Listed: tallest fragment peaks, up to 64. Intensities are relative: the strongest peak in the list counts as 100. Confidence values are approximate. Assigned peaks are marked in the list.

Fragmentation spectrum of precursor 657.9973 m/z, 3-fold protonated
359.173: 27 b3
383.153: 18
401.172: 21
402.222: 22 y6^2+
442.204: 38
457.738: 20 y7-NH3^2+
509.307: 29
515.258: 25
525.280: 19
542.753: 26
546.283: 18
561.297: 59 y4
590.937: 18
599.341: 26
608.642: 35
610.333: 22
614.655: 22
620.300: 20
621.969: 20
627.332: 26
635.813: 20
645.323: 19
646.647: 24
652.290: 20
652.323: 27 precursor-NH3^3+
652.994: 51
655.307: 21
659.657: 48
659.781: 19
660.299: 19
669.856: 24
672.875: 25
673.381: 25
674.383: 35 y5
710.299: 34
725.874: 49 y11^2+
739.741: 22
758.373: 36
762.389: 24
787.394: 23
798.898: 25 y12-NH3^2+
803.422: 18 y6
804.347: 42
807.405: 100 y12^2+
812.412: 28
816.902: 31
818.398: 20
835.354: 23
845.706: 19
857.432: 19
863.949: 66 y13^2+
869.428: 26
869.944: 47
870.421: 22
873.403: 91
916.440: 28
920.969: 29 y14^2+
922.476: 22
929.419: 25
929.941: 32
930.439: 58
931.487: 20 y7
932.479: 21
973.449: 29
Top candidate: MNIYKDYIQEIEERK (0.99)
Modifications: none | Monoisotopic mass: 1970.9772 Da | Precursor mass error: -3.6 ppm | Intensity explained: 26% | Bond coverage: 8 of 14

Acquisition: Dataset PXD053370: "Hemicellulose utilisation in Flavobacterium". The sample was taken from Flavobacterium sp. F52. The protease used was trypsin. The measurements were made on Orbitrap Fusion.